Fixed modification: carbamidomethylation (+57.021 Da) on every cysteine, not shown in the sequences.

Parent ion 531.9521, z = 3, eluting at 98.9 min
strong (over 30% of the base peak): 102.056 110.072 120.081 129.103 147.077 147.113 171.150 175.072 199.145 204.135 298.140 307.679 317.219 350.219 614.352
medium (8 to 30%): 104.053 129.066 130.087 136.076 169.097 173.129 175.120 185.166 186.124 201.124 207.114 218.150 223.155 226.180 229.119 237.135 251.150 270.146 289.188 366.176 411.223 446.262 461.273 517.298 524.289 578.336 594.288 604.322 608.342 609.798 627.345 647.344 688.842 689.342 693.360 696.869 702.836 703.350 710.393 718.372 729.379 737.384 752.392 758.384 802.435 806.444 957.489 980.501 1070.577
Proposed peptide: SSIVHIDIDPAEIGK
Match confidence: 0.99
Chemical formula: C70H116N18O24; Error: -4.1 ppm; Matched intensity: 63%; Bond coverage: 12 of 14; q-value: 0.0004; Order not fixed by the main ion series: I3-V4
Peak annotations:
- immonium E, 102.056
- immonium H, 110.072
- y1-H2O, 129.103
- y1-NH3, 130.087
- a2, 147.077
- y1, 147.113
- int PA, 169.097
- int SI-CO, 173.129
- b2, 175.072
- y2-H2O, 186.124
- int SI, 201.124
- y2, 204.135
- int HI-CO, 223.155
- int ID, 229.119
- int VH, 237.135
- int HI, 251.150
- b3-H2O, 270.146
- int PAE, 298.140
- y6++, 307.679
- y3, 317.219
- int IVH, 350.219
- int HID, 366.176
- int PAEI, 411.223
- y4, 446.262
- y5, 517.298
- b5, 524.289
- y11++, 604.322
- y6, 614.352
- y13++, 710.393
- y7, 729.379
- b7, 752.392
- y9, 957.489
- b9, 980.501
- y10, 1070.577

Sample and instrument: Sample species: Marchantia polymorpha. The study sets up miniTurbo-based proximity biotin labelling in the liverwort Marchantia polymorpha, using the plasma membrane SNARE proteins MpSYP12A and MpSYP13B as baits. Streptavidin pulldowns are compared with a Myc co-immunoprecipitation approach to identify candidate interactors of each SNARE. Proteins were digested with trypsin. Mass spectrometer Q Exactive, fragmentation HCD.